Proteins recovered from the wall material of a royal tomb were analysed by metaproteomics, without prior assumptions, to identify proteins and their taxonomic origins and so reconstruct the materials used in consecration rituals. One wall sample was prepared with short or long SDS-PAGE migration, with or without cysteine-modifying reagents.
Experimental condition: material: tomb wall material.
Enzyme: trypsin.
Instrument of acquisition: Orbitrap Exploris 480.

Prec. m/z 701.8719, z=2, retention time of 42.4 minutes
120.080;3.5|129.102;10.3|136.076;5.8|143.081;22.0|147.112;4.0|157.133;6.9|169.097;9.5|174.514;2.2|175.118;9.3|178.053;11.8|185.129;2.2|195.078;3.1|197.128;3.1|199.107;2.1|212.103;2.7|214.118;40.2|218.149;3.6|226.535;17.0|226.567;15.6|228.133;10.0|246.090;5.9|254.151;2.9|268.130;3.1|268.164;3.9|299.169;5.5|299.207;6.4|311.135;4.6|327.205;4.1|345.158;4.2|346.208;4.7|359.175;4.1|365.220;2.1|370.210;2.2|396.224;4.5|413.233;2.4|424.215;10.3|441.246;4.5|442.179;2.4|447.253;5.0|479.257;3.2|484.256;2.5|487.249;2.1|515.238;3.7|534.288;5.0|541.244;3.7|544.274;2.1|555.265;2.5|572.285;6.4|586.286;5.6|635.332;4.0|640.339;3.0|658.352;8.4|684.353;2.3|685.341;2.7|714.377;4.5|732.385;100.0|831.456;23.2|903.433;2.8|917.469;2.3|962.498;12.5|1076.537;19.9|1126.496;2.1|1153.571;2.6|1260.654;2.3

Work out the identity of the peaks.
147.112 is y1, 218.149 is y2, 346.208 is y4, 447.253 is y5, 534.288 is y6, 635.332 is y7, 732.385 is y8, 831.456 is y9, 962.498 is y10, 1076.537 is y11, 1260.654 is y13, 143.081 is b2, 214.118 is b3, 327.205 is b4, 441.246 is b5, 572.285 is b6, 129.102 is y1-H2O, 714.377 is y8-H2O, 424.215 is b5-NH3, 555.265 is b6-NH3, 299.207 is a4, 157.133 is int(AL-CO), 185.129 is int(AL), 197.128 is int(VP), 199.107 is int(PT), 228.133 is int(LN), 246.090 is int(NM), 299.169 is int(ALN), 345.158 is int(NMV), 359.175 is int(LNM), 370.210 is int(AALN)

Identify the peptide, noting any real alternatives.
AAALNMVPTSTGAAK [confident]

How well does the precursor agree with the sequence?
The calculated m/z is 701.8716, so the error is +0.5 ppm.